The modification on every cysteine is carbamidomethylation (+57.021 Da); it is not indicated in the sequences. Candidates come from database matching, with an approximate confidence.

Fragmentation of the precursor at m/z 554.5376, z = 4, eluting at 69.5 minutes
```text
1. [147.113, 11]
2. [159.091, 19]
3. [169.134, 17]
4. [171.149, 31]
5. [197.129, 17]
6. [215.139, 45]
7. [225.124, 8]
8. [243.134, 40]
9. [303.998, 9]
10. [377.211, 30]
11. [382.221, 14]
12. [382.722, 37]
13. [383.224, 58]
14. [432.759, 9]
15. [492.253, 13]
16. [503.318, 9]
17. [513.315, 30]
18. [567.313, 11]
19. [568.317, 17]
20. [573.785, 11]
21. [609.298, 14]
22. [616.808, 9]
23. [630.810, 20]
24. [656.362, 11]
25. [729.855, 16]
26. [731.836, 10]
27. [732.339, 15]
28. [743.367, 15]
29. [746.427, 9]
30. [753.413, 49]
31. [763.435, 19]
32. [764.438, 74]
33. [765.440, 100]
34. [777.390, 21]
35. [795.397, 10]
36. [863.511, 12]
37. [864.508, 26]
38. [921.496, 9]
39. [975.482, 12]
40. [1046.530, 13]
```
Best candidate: LHGVRDYAAYNVLDDPQLR
Probability correct: 90%
Mods: none
Molecular formula: C98H151N29O30
Monoisotopic mass: 2214.1182 Da
Bond coverage: 5 of 18
Protein match: Glutaredoxin-related protein 5, mitochondrial (GLRX5, A6QLZ6)
Location: 80-98
Protein's organism: Bos taurus
Order taken from the database: L1-A9, V12-L13, P16-R19
Labelled peaks: 513.315 (y4+) | 630.810 (b11++) | 743.367 (y6+) | 492.253 (b9++) | 573.785 (b10++) | 616.808 (y10++)
Probably co-isolated: HQTLEVSLPPDSPLK (3+), giving 147.113 (y1+) | 609.298 (b5+) | 656.362 (y6+) | 753.413 (y7+) | 795.397 (b7+)

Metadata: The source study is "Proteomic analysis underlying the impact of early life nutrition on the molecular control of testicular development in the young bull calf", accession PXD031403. This one is from Bos taurus. The digest was prepared with trypsin. Peptides were fragmented with HCD and the spectra were recorded on Q Exactive.